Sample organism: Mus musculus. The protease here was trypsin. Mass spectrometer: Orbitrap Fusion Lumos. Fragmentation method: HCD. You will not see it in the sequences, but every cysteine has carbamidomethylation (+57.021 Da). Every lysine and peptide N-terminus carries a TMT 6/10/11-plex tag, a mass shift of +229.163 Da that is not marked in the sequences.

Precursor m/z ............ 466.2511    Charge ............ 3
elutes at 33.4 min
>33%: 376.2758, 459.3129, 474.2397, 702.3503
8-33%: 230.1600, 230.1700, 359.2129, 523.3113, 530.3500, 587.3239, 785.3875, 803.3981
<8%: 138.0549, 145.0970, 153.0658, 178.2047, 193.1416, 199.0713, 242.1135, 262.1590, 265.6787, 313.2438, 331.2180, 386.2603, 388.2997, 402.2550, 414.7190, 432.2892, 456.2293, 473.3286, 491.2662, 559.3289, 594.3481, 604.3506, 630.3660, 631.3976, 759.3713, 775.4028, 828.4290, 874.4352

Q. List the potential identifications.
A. EDIDTAM[+15.9949]K (confidence 0.99)

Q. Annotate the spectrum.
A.
ion	m/z
y1 +K	376.2758
y2 +M[+15.9949]	523.3113
y2^2	262.1590
y3 +A	594.3481
b1 +E	359.2129
b2 +D	474.2397
b3 +I	587.3239
b4 +D	702.3503
b5 +T	803.3981
b6 +A	874.4352
y2-CH4SO	459.3129
y2-CH4SO^2	230.1600
y3-CH4SO	530.3500
y4-CH4SO	631.3976
b2-H2O	456.2293
b5-H2O	785.3875
a1	331.2180
a3	559.3289
a5	775.4028
whole tag	230.1700

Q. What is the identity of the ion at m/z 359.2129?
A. m/z 359.2129, ion b1, the first residue (E), charge 1+.

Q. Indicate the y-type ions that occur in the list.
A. y1, y2 and y3.